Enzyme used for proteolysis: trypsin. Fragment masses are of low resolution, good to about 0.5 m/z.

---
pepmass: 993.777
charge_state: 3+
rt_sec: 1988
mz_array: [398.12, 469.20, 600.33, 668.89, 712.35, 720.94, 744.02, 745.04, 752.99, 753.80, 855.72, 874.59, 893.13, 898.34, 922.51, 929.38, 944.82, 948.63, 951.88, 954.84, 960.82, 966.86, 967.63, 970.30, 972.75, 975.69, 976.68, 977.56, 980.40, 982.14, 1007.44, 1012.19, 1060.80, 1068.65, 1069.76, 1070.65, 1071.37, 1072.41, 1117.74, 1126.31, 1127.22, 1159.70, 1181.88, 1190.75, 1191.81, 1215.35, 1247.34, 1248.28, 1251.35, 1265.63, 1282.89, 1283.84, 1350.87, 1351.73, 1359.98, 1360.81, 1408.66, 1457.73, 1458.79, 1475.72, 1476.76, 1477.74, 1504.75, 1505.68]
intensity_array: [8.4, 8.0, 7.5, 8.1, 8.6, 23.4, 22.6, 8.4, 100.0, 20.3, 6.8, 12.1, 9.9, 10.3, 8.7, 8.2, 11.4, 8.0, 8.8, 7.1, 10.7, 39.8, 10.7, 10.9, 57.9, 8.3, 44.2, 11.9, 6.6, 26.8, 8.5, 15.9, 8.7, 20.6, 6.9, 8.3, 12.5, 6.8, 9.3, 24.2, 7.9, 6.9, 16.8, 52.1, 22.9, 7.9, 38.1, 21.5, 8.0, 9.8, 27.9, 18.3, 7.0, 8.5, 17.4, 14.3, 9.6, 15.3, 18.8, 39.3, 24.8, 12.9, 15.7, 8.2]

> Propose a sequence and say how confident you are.
ESAQAIEDLAGFKDPAAGHTEESM[Oxidation]TDDK - almost certain, 99%

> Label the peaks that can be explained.
469.20 [b(5)-H2O]; 600.33 [b(6)]; 668.89 [y(12)++]; 712.35 [y(6)]; 744.02 [y(14)-H2O++]; 752.99 [y(14)++]; 855.72 [y(24)+++]; 874.59 [y(16)++]; 898.34 [y(25)+++]; 970.30 [y(8)]; 976.68 [y(18)++]; 1012.19 [y(19)++]; 1068.65 [y(20)++ or b(11)-NH3]; 1071.37 [y(9)]; 1072.41 [y(9) isotope]; 1190.75 [y(22)++]; 1247.34 [y(23)++]; 1265.63 [y(11)]; 1282.89 [y(24)++]; 1350.87 [b(26)-H2O++]; 1359.98 [b(26)++]; 1475.72 [b(14)]; 1476.76 [b(14) isotope]; 1504.75 [y(14)]; 1505.68 [y(14) isotope]

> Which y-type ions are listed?
y6, y8, y9, y11, y12, y14, y16, y18, y19, y22, y23, y24 and y25.